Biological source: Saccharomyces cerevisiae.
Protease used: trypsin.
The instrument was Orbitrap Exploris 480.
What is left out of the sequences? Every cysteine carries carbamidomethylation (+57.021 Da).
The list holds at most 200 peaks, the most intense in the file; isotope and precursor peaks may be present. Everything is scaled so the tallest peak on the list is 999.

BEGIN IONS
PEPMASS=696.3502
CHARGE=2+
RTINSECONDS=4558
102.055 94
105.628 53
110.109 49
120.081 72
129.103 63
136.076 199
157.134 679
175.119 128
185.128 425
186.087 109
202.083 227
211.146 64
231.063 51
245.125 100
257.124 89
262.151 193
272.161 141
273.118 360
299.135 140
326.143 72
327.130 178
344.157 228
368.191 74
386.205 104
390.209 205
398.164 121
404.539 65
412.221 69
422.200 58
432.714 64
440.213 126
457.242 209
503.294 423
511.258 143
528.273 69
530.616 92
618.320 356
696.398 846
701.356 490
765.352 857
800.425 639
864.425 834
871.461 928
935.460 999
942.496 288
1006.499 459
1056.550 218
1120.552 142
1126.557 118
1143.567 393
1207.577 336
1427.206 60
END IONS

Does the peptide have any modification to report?
Yes. Modification(s): oxidation on M8.

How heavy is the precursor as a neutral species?
It comes to 1390.686 Da, via (m/z − 1.00728) × 2.

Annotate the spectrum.
y1 +R 175.119, y2 +S 262.151, y3 +Q 390.209, y4 +L 503.294, y5 +D 618.320, y6 +M(ox) 765.352, y7 +V 864.425, y7^2 432.714, y8 +A 935.460, y9 +A 1006.499, y10 +N 1120.552, y11 +S 1207.577, b2 +AL 185.128, b3 +S 272.161, b4 +N 386.205, b5 +A 457.242, b6 +A 528.273, y2-NH3 245.125, y6-CH4SO 701.356, y7-CH4SO 800.425, y8-CH4SO 871.461, y9-CH4SO 942.496, y10-CH4SO 1056.550, b4-H2O 368.191, b5-NH3 440.213, b6-NH3 511.258, a2 157.134, int(NA) 186.087, int(SN) 202.083, int(NAA) 257.124, int(SNA) 273.118, int(SNAA) 344.157

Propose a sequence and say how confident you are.
ALSNAAVM(ox)DLQSR
Chance of being right: 0.99
Other contenders: none in contention

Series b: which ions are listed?
b2, b3, b4, b5 and b6.